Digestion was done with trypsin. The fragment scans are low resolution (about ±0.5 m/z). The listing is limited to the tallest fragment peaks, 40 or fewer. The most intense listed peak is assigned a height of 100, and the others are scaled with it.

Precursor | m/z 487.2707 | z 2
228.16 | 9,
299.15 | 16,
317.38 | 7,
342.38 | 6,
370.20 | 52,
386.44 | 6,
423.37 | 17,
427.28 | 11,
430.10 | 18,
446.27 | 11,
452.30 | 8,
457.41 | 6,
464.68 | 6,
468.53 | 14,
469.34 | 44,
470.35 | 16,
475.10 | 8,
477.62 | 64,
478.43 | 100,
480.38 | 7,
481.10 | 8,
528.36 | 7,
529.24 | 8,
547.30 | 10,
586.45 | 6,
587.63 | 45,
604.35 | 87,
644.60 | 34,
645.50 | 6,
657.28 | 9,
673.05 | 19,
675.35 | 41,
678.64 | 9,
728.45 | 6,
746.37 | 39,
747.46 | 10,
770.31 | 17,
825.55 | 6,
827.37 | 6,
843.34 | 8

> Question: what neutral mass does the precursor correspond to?
A neutral mass of 972.527 Da follows from (m/z − 1.00728) × 2.

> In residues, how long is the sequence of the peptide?
It has 11 residues.

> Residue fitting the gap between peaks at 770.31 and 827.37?
A difference of 57.06 is observed; it matches glycine (G), residue mass 57.02.

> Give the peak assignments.
317.38  y3 +LGK
446.27  y4 +E
547.30  y5 +T
604.35  y6 +G
675.35  y7 +A
746.37  y8 +A
423.37  y9²⁺ +V
228.16  b3 +GAV
299.15  b4 +A
370.20  b5 +A
427.28  b6 +G
528.36  b7 +T
657.28  b8 +E
770.31  b9 +L
827.37  b10 +G
529.24  y5-H2O
586.45  y6-H2O
728.45  y8-H2O
478.43  p-H2O²⁺
747.46  y8 isotope

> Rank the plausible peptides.
#1 GAVAAGTELGK - near certain, 99%

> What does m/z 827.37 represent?
m/z 827.37 represents b10, namely the first 10 residues (GAVAAGTELG), charge 1+.

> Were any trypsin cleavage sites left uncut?
No, none.

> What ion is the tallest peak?
For m/z 478.43, the assignment is p-H2O²⁺: the whole peptide after loss of water.

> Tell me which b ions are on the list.
b3, b4, b5, b6, b7, b8, b9 and b10.